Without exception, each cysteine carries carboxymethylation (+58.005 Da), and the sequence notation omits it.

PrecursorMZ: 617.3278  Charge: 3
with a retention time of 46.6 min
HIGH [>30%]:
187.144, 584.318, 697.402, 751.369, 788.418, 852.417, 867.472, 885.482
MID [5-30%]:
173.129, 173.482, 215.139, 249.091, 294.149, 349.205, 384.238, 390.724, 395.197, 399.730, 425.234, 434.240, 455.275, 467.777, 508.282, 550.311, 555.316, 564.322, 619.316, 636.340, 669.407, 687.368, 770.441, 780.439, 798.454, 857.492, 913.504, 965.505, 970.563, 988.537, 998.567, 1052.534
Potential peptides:
1. RQVAELTSITDQLTM[Oxidation]K | firm, 99%
Chemical formula: C77H136N22O28S | Monoisotopic mass: 1848.9615 Da | Mass error: +0.0 ppm | Explained intensity: 86% | Protein match: Paramyosin (MEDL_24660, A0A8S3RM96) | Residues: 786-801 | Precursor neutral mass: 1848.962 Da | Stretches of unproven order: R1-V3, M15-K16
What each peak is: {"584.318": "b5", "852.417": "y7", "867.472": "b8-H2O", "697.402": "b6", "885.482": "b8", "788.418": "y7-CH4SO", "187.144": "int LT-CO", "751.369": "y6", "395.197": "y3", "798.454": "b7", "1052.534": "y9", "780.439": "b7-H2O", "294.149": "y2", "998.567": "b9", "687.368": "y6-CH4SO", "636.340": "y5", "455.275": "b4", "390.724": "b7-H2O++", "215.139": "int LT", "434.240": "b8-H2O++", "550.311": "b10++", "508.282": "y4", "619.316": "y5-NH3", "399.730": "b7++", "857.492": "a8", "988.537": "y9-CH4SO", "669.407": "a6", "965.505": "y8", "384.238": "b3", "349.205": "b6++", "249.091": "int TM[Oxidation]"}

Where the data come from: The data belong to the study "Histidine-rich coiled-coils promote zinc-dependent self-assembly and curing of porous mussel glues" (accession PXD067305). The sample was sourced from Mytilus edulis. Digestion enzyme: trypsin. Acquisition was done on Orbitrap Fusion.